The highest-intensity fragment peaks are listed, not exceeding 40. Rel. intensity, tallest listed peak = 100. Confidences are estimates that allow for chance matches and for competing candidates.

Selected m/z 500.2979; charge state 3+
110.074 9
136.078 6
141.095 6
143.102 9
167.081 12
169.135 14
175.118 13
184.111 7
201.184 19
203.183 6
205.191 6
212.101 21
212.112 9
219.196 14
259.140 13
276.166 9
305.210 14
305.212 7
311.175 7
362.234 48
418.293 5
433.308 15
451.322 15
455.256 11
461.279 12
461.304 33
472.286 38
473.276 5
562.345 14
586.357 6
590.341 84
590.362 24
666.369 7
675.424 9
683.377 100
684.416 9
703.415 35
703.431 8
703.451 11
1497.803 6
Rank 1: (+304.21)-GVEIIPNPVTR
Confidence: 0.99
Mods: an iTRAQ 8-plex tag on the N-terminus
Formula: C60[13C]7H115N18[15N]O19
Theoretical neutral mass: 1497.8822 Da
Share of listed intensity explained: 60%
Bonds covered: 8 of 10
From protein: MD-2-related lipid-recognition domain-containing protein (Ahy_A02g005736, A0A445E7M7)
Residues: 43-53
Stretches of unproven order: P6-N7, P8-V9
Fragment ions:
175.12  y1+
212.10  int(PN)
259.14  y2-NH3+
276.17  y2+
305.21  intact tag
362.23  b1+
433.31  a2+
455.26  y4-NH3+
461.30  b2+
472.29  y4+
562.35  a3+
590.34  b3+
666.37  y6-NH3+
683.38  y6+
703.43  b4+

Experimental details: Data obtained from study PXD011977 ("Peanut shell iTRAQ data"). The sample analysed here came from Arachis hypogaea. Recorded for this sample: run type: fraction series; material: shell; extract: high-pH reversed-phase peptide fraction; itraq channels: mixed treatment conditions. Digestion protease: trypsin. Acquired on TripleTOF 5600.